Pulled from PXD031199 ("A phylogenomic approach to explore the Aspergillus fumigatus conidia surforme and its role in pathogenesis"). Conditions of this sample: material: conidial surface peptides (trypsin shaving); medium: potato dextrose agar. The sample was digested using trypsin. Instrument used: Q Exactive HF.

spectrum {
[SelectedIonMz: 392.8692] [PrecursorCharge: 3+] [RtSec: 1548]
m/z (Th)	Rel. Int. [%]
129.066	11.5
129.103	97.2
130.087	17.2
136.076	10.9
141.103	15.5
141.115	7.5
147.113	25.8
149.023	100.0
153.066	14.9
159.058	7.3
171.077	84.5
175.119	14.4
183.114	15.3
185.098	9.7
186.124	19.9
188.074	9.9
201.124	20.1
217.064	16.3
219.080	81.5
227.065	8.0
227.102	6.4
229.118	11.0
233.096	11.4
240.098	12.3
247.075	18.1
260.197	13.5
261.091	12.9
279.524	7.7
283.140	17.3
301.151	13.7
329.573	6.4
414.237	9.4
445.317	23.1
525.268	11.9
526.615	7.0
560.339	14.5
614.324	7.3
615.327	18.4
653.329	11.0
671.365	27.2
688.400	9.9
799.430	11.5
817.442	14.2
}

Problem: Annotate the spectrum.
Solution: 129.103 -> y1-H2O, 130.087 -> y1-NH3, 147.113 -> y1, 201.124 -> a2, 229.118 -> b2, 260.197 -> y2, 301.151 -> int DGK, 414.237 -> int DGKI, 445.317 -> y4, 560.339 -> y5, 671.365 -> y6-NH3, 688.400 -> y6, 799.430 -> y7-H2O, 817.442 -> y7

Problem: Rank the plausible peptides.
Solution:
* IDMEQDGKIK (firm, 99%)

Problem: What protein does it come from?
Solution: Aspergillopepsin-2 (IFM46972_03389, A0A8H3NHI1, Aspergillus udagawae), residues 251 to 260; the same sequence is also encoded elsewhere (other genes: 4).

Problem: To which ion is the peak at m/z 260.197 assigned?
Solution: It is y2 at m/z 260.197: the last 2 residues (IK), charge 1+.

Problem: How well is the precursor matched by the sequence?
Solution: Calc. m/z 392.8692, error +0.1 ppm.